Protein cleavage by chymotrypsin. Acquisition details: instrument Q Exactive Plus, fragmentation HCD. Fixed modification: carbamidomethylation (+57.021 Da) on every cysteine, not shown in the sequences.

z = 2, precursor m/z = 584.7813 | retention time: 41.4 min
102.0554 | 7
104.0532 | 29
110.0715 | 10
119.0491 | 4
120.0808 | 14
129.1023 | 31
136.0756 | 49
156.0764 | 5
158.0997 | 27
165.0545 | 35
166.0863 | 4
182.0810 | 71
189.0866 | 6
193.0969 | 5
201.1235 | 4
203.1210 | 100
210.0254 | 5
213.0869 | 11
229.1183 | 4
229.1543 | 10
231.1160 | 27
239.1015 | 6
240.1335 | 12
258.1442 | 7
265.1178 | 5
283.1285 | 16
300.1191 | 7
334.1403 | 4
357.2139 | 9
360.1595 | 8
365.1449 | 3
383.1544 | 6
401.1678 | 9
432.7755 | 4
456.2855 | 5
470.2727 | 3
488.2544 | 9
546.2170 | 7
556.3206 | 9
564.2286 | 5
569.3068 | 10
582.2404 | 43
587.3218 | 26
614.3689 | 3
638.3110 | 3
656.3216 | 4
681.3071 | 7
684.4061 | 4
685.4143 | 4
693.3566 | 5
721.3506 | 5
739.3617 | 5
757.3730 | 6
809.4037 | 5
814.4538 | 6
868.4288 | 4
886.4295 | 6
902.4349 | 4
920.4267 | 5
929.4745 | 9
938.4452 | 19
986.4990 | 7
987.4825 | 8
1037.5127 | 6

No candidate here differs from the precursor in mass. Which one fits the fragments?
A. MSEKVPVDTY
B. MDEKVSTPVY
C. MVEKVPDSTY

The answer is C.

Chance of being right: 99%
Fragment matches:
immonium E 102.0554
immonium M 104.0532
immonium Y 136.0756
y(1) 182.0810
int ST 189.0866
int VE-28 201.1235
a(2) 203.1210
int PD 213.0869
int VE 229.1183
b(2) 231.1160
int EK-18 240.1335
int EK 258.1442
y(2)-18 265.1178
y(2) 283.1285
int PDS 300.1191
int VEK 357.2139
b(3) 360.1595
int PDST 401.1678
b(4) 488.2544
y(5)-18 564.2286
b(5)-18 569.3068
y(5) 582.2404
b(5) 587.3218
y(6) 681.3071
y(7) 809.4037
b(8)-18 868.4288
b(8) 886.4295
y(8)-18 920.4267
y(8) 938.4452
b(9) 987.4825
y(9) 1037.5127